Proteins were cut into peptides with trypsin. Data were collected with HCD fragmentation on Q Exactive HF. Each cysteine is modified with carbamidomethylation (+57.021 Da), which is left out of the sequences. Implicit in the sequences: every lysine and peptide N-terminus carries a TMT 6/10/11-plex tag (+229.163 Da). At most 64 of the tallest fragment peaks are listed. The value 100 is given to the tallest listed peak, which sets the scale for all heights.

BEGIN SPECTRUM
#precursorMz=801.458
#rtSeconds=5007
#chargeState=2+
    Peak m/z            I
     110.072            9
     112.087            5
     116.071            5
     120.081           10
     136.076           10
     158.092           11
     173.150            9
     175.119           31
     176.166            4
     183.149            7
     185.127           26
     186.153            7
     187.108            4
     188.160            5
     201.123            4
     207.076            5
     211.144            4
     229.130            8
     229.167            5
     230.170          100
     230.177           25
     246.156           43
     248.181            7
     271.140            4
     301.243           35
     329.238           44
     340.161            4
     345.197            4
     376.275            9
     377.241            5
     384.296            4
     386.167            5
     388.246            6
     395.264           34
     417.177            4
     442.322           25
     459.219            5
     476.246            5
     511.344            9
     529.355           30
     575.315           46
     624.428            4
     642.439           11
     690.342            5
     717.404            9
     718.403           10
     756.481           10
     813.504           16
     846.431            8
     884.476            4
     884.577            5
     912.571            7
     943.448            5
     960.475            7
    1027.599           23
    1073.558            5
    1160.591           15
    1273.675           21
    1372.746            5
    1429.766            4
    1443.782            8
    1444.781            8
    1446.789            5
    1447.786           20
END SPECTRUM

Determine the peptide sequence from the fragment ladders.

Precursor: m/z 801.458; charge: 2+; neutral mass: 1600.901 Da.

y ions: C-terminus first, starting mass water plus a proton (19.018):
y1 175.119: +156.101 = R
y2 246.156: +71.037 = A
y4 476.246: +230.090 = possibly E + T, or M + V (order not shown)
y5 575.315: +99.069 = V
y6 690.342: +115.027 = D
y(n) 846.431: +156.089 = possibly R, or G + V (order not shown)
y(n) 960.475: +114.044 = N
y(n) 1073.558: +113.083 = L/I
y(n) 1160.591: +87.033 = S
y(n) 1273.675: +113.084 = L/I
Last y -> MH+ (whole peptide): 328.23 = V with the terminal +229.16

From a start of one proton (1.007), the b ions read from the N-terminal end:
b1 329.238: +328.231 = V with the terminal +229.16
b2 442.322: +113.084 = L/I
b3 529.355: +87.033 = S
b4 642.439: +113.084 = L/I
b5 756.481: +114.042 = N
b6 813.504: +57.023 = G
b7 912.571: +99.067 = V
b8 1027.599: +115.028 = D

Putting the steps together: VLSLNGVDV(230.090 Da)AR. This is not a full sequence. Any L could be I.

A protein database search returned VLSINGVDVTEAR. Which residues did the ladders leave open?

230.090 Da is TE, whose residues add up to 230.090.
Calculated mass 1600.899 Da; observed 1600.901 Da.

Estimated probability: 99%
Peak annotations: 230.17 (whole tag), 575.32 (y5), 329.24 (b1), 246.16 (y2), 301.24 (a1), 175.12 (y1), 529.36 (b3), 442.32 (b2), 1027.60 (b8), 1273.68 (y12), 813.50 (b6), 1160.59 (y11), 158.09 (y1-17), 642.44 (b4), 756.48 (b5), 511.34 (b3-18), 229.13 (y2-17), 846.43 (y8), 960.48 (y9), 912.57 (b7), 476.25 (y4), 884.58 (a7), 386.17 (internal NGVD), 459.22 (y4-17), 943.45 (y9-17), 1073.56 (y10), 112.09 (immonium R-17), 690.34 (y6), 201.12 (internal LS), 624.43 (b4-18), 271.14 (internal NGV)